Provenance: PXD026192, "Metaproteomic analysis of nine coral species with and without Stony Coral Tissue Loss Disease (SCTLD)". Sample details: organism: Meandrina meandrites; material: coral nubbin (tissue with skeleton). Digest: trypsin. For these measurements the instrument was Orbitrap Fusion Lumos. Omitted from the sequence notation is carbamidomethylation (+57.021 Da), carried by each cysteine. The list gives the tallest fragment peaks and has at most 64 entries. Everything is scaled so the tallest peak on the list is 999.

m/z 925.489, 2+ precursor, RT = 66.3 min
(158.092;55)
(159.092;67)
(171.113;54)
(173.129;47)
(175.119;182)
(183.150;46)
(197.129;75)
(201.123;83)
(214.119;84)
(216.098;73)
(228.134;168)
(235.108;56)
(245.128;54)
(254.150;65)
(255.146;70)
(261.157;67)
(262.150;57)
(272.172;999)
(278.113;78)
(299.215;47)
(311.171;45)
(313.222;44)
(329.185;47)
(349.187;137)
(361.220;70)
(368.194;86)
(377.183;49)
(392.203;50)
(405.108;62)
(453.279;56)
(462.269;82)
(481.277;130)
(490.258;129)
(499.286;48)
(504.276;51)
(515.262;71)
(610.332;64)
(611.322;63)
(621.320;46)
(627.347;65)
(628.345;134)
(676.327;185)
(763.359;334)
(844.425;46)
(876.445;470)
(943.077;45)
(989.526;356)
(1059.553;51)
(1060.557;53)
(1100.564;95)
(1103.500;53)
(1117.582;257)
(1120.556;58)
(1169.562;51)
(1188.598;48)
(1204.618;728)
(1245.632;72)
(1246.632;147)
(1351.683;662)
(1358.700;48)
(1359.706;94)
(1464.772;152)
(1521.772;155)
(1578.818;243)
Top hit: GTIGGLFSQILSGE[Methyl]E[Methyl]ASR
Certainty: fair, 65%
Precursor neutral mass: 1848.963 Da
Assigned peaks:
y1 175.119
y2 262.150
y6 676.327
y7 763.359
y8 876.445
y9 989.526
y10 1117.582
y11 1204.618
y12 1351.683
y13 1464.772
y14 1521.772
y15 1578.818
b4 329.185
b6 499.286
y1-NH3 158.092
y2-NH3 245.128
y10-NH3 1100.564
b3-H2O 254.150
b4-H2O 311.171
b5-H2O 368.194
b6-H2O 481.277
b7-H2O 628.345
b9-NH3 844.425
internal-IG 171.113
internal-LS-CO 173.129
internal-LS 201.123
internal-SQ 216.098
internal-IGG 228.134
internal-FS 235.108